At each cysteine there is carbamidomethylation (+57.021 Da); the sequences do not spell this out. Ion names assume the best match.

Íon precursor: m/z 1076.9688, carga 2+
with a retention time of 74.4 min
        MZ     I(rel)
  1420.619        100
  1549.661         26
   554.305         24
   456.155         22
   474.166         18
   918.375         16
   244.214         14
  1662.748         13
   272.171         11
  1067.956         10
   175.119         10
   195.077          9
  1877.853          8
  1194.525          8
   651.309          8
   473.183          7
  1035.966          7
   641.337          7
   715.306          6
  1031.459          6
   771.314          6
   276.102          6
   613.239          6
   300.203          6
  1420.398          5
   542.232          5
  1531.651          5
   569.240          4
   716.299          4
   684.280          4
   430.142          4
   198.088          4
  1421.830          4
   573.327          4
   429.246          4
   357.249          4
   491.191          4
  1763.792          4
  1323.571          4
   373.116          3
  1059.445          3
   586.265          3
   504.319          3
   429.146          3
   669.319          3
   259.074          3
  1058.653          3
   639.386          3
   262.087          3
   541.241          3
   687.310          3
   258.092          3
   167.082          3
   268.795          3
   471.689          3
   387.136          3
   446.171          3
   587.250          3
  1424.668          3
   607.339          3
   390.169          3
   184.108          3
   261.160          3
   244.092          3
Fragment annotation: 175.12 is y1+ +R, 613.24 is y4+ +YCD, 684.28 is y5+ +A, 771.31 is y6+ +S, 918.38 is y7+ +F, 1031.46 is y8+ +I, 1194.53 is y9+ +Y, 1323.57 is y10+ +E, 1420.62 is y11+ +P, 1549.66 is y12+ +E, 1662.75 is y13+ +L, 1763.79 is y14+ +T, 1877.85 is y15+ +N, 276.10 is b2+ +QM(+15.99), 491.19 is b4+ +NT, 1531.65 is y12-H2O+, 258.09 is b2-H2O+, 259.07 is b2-NH3+, 373.12 is b3-NH3+, 473.18 is b4-H2O+, 474.17 is b4-NH3+, 586.27 is b5-H2O+, 587.25 is b5-NH3+, 669.32 is b6-CH4SO+, 715.31 is b6-H2O+, 1067.96 is precursor-H2O++, 261.16 is internal IF, 262.09 is internal M(+15.99)N
Best candidate: QM(+15.99)NTLEPEYIFSAYCDR 0.99
Elemental formula: C93H137N23O32S2 | Bond coverage: 13 of 16 | From protein: START domain-containing protein (EHI_178560, C4LUS2) | Location: 54-70 | Taxon: Entamoeba histolytica | Order not shown by the fragments: Q1-M2, Y14-D16

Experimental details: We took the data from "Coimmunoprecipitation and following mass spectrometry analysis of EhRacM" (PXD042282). Taxon: Entamoeba histolytica HM-1:IMSS. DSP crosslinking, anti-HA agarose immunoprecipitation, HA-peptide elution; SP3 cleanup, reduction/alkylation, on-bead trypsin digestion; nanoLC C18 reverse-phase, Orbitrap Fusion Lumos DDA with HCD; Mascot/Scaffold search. Sample details: strain: HM-1:IMSS; material: trophozoites; genotype: HA-EhRacM overexpression; treatment: DSP crosslinking; medium: BIS medium; extract: anti-HA co-immunoprecipitation eluate. The sample was digested using trypsin. Tandem mass spectra were obtained on Orbitrap Fusion Lumos.